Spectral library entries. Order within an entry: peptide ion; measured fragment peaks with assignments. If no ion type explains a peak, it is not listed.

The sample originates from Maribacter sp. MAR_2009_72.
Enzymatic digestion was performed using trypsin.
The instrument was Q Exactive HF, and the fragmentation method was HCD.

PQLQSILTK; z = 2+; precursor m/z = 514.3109
74.061	11	imm(T)
84.045	11	imm(Q-NH3)
84.081	25	imm(K-NH3)
86.097	100	imm(L/I)
101.071	9	imm(Q)
129.102	36	y1-H2O
130.086	15	y1-NH3
147.113	30	y1
173.128	4	int SI-CO
197.129	4	int LT-H2O
198.123	15	a2
201.124	3	int SI
214.154	3	int QL-CO
215.139	6	int LT
226.119	57	b2
230.151	5	y2-H2O
242.150	5	int QL
248.161	21	y2
311.174	5	int LQS-H2O
329.182	4	int LQS
339.204	9	b3
361.246	12	y3
442.269	5	int LQSI
456.779	7	y8-H2O(2+)
467.260	6	b4
505.799	14	parent-NH3(2+)
537.266	4	b5-NH3
554.296	3	b5
561.362	13	y5
649.367	5	b6-H2O
667.375	6	b6
672.390	6	y6-NH3
689.422	11	y6
802.502	33	y7
913.531	6	y8-NH3
930.564	10	y8
Posterior probability: 0.99